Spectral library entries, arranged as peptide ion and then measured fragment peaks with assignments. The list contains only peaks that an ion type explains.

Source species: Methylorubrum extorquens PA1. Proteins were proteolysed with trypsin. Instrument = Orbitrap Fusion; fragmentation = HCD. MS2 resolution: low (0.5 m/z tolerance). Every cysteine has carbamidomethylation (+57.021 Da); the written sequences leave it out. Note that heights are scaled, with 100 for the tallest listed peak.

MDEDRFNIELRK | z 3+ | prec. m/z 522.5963
120.11 2 imm F
219.12 5 a(2)
247.01 7 b(2)
303.18 2 y(2)
416.33 9 y(3)
454.80 2 b(7)++
538.52 8 y(8)++
545.36 9 y(4)
596.09 24 y(9)++
658.53 5 y(5)
659.44 2 y(5) iso1
660.56 47 y(10)++
718.04 100 y(11)++
908.48 5 b(7)
909.47 2 b(7) iso1
Chance of being right: 99%

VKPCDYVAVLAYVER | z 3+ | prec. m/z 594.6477
136.18 20 imm Y
175.07 26 y(1)
403.20 15 y(3)
564.47 13 b(10)-H2O++
566.34 62 y(4)
567.37 26 y(4) iso1
588.98 36 parent-H2O+++
592.08 10 y(10)++
637.37 100 y(5)
638.37 44 y(5) iso1
750.55 47 y(6)
763.39 7 b(6)
849.57 14 y(7)
862.45 16 b(7)
933.57 43 b(8)
934.50 26 b(8) iso1
1032.60 25 b(9)
1033.66 19 b(9) iso1
Chance of being right: 99%

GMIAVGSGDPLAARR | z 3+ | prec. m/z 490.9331
175.12 7 y(1)
188.99 10 b(2)
302.15 8 b(3)
342.23 100 y(6)++
500.47 52 y(10)++
549.77 34 y(11)++
585.44 45 y(12)++
683.54 11 y(6)
684.45 5 y(6) iso1
Chance of being right: 99%